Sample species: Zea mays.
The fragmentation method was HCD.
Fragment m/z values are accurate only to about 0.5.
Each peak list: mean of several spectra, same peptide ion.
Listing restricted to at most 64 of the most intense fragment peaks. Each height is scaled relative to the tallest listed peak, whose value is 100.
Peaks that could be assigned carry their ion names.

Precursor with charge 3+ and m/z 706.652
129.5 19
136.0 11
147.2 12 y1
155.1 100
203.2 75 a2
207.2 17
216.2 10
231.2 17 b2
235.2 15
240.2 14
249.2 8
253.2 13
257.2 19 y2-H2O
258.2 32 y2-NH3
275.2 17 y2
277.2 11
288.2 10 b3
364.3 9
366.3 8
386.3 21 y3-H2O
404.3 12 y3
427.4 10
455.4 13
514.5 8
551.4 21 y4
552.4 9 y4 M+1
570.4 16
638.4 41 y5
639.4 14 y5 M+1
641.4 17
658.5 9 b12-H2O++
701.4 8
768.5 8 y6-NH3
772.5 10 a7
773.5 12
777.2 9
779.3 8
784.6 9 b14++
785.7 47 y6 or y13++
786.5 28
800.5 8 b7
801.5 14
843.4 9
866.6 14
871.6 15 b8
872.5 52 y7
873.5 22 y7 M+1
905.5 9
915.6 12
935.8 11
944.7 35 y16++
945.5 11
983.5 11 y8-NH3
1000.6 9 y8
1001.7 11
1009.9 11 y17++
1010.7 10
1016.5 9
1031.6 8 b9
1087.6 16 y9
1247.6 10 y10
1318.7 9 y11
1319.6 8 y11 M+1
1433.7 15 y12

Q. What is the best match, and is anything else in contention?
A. VMGFLHDAC[Carbamidomethyl]SQSFSFEQK (prob. 99%)

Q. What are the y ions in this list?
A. y1, y2, y3, y4, y5, y7, y8, y9, y10, y11, y12, y16 and y17.